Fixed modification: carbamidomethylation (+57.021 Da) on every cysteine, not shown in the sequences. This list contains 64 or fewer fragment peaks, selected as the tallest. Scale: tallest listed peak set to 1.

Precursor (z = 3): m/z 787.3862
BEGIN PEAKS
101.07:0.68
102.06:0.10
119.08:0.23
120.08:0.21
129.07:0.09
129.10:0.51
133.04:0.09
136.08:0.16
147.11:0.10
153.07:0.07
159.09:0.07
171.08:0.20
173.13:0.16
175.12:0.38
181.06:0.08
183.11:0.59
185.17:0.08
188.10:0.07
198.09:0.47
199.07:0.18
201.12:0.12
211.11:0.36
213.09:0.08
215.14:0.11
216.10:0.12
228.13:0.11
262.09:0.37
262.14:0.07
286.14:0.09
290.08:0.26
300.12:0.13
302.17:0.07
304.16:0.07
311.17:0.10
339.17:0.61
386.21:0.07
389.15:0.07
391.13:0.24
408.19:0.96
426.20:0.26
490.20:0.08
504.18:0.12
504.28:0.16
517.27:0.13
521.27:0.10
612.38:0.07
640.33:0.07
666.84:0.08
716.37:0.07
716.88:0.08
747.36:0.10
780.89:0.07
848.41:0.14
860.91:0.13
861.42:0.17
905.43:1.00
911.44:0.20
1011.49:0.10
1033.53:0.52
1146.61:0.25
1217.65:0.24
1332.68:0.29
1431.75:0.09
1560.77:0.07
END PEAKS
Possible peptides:
- (pyro)-QVQSLTCEVDALKGTNESLER (confidence 99%)
PTMs: cyclisation to pyroglutamate on the N-terminus
Molecular formula: C97H162N28O38S
Calculated monoisotopic mass: 2359.1326 Da
Intensity explained: 82%
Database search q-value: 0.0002
Measured neutral mass: 2359.137 Da
Residues whose order the peaks leave open: Q1-V2, N16-E17, S18-L19
Assignments: 175.12 y1 +R, 304.16 y2 +E, 504.28 y4 +SL, 747.36 y6 +NE, 848.41 y7 +T, 905.43 y8 +G, 1033.53 y9 +K, 517.27 y9 2+, 1146.61 y10 +L, 1217.65 y11 +A, 1332.68 y12 +D, 666.84 y12 2+, 1431.75 y13 +V, 716.37 y13 2+, 1560.77 y14 +E, 780.89 y14 2+, 860.91 y15 2+ +C, 911.44 y16 2+ +T, 1011.49 y18 2+ +SL, 211.11 b2 +(pyro)-QV, 339.17 b3 +Q, 426.20 b4 +S, 640.33 b6 +LT, 408.19 b4-H2O, 521.27 b5-H2O, 183.11 a2, 311.17 a3, 173.13 internal SL-CO, 188.10 internal QS-CO, 198.09 internal QS-H2O, 201.12 internal SL, 215.14 internal LT, 216.10 internal QS, 228.13 internal VQ, 262.09 internal TC, 286.14 internal VDA, 290.08 internal CE, 302.17 internal SLT, 389.15 internal CEV, 391.13 internal TCE, 490.20 internal TCEV, 504.18 internal CEVD, 101.07 imm(Q), 102.06 imm(E), 133.04 imm(C(cam)), 716.88 y13 2+ M+1, 861.42 y15 2+ M+1

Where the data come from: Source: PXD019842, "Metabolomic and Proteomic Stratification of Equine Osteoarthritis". Sample source (organism): Equus caballus. Sample details: material: synovial fluid; extract: native (no depletion). The digest was prepared with trypsin. The measurements were made on Q Exactive.